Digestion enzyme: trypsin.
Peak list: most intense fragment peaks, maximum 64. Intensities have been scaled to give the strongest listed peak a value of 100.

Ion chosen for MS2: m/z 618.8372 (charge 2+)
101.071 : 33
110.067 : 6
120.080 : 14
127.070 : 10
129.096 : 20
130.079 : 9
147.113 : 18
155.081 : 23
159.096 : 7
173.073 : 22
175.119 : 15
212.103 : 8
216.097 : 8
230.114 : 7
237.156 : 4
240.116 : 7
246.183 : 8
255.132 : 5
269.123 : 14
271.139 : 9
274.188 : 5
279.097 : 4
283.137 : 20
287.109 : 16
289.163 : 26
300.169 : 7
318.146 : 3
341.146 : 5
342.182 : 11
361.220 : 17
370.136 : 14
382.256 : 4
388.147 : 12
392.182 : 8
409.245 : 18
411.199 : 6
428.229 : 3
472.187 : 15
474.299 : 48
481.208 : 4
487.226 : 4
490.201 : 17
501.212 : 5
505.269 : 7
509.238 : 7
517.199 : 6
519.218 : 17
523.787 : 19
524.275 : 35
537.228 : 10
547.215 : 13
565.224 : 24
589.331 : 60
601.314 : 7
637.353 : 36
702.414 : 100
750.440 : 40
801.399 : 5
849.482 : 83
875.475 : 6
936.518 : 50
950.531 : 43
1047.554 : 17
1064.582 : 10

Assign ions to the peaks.
147.11 [y1], 246.18 [y2], 409.25 [y3], 524.28 [y4], 637.35 [y5], 750.44 [y6], 936.52 [y7], 1064.58 [y8], 487.23 [b4], 1047.55 [y8-NH3], 523.79 [y8-H2O++], 155.08 [b2-H2O], 283.14 [b3-H2O], 392.18 [int(IDY)], 428.23 [int(QWL)], 505.27 [int(LIDY)], 101.07 [Imm-Q]

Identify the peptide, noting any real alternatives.
ATQWLIDYVK
Probability: 0.99

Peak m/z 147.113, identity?
m/z 147.113, ion y1, the last residue (K), charge 1+.

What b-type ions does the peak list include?
b4.